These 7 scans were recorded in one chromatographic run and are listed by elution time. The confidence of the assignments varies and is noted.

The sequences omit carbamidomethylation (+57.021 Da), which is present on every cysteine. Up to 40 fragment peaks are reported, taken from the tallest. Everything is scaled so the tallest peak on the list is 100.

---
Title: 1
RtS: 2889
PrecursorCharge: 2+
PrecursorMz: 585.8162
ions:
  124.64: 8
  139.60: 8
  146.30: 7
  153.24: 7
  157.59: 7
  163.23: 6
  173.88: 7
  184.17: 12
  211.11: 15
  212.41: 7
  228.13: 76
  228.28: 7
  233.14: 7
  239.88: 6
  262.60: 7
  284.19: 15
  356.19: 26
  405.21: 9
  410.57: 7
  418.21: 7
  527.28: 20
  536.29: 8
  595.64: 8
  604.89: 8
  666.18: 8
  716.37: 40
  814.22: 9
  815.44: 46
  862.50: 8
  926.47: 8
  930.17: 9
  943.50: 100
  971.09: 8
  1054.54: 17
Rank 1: no peptide assigned

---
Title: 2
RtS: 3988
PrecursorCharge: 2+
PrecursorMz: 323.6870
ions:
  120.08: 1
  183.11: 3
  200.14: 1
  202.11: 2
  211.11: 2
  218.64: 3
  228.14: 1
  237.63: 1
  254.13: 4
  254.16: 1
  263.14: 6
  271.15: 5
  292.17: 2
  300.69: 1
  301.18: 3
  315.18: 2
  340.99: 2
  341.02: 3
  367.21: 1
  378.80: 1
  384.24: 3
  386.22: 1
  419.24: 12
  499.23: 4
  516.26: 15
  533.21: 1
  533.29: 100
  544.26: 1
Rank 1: none found

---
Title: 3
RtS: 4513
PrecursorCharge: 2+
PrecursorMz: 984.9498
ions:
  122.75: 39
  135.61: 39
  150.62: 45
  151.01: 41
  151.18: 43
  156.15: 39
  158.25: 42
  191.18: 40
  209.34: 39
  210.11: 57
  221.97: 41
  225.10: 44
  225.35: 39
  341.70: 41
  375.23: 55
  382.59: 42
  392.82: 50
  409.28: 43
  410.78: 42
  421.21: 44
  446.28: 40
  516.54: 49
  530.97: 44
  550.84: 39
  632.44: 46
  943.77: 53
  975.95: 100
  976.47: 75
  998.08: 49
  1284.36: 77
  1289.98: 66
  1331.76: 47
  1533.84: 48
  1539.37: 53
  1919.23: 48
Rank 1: unidentified

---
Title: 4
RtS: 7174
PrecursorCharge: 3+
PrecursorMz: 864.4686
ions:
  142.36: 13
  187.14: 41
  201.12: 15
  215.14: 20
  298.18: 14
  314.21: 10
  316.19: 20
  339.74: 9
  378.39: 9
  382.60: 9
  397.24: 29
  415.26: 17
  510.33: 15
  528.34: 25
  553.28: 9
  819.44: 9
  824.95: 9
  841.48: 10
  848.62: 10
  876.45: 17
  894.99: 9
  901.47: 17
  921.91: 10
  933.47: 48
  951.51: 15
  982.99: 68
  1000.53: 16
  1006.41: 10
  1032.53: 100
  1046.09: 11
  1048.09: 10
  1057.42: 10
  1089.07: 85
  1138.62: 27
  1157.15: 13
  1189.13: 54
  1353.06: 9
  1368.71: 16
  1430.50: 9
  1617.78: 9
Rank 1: not identified

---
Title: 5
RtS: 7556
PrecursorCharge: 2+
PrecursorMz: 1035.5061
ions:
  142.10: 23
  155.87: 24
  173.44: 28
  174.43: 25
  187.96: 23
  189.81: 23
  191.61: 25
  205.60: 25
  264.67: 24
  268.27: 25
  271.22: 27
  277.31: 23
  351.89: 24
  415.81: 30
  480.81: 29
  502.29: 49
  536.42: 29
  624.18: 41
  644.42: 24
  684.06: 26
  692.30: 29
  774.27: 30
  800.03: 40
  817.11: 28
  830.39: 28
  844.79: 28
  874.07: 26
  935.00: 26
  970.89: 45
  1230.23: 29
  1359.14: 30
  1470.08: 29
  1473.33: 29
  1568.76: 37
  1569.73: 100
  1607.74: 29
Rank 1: none found

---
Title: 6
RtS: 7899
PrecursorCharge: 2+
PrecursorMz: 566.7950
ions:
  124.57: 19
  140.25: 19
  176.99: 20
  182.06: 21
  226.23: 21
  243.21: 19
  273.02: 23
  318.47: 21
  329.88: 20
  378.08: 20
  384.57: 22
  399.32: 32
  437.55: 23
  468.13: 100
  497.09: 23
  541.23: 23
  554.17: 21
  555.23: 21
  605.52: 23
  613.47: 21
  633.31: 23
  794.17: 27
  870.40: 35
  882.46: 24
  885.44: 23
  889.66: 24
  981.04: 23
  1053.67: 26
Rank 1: no reliable match

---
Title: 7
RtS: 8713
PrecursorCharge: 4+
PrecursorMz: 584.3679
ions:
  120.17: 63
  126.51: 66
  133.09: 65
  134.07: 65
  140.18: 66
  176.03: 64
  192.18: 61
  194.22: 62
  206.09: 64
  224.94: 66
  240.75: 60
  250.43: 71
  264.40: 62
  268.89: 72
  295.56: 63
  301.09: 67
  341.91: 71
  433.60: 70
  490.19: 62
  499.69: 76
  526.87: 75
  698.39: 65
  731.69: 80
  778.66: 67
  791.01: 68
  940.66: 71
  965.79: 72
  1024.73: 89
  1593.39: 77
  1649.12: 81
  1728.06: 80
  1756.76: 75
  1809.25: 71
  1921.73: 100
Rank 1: none found

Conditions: Species of origin: Saccharomyces cerevisiae. The study maps lysine succinylation of proteins in purified mitochondria of Saccharomyces cerevisiae. Mitoplasts from wild type and an LSC1 deletion strain (succinyl-CoA ligase subunit) were analysed in biological triplicates, with anti-succinyllysine enrichment and a protein background aliquot. Mitoplast proteins acetone-precipitated, reduced, alkylated, trypsin-digested, oxidised with H2O2, C18 SPE; 5% kept for protein background, 95% enriched with anti-succinyllysine antibody resin; LC-MS/MS on LTQ Orbitrap Elite. Sample details: material: mitochondria (mitoplasts); genotype: wild type; extract: anti-succinyllysine enrichment. The enzyme used for digestion was trypsin. Precursors were fragmented using HCD; instrument: LTQ Orbitrap Elite.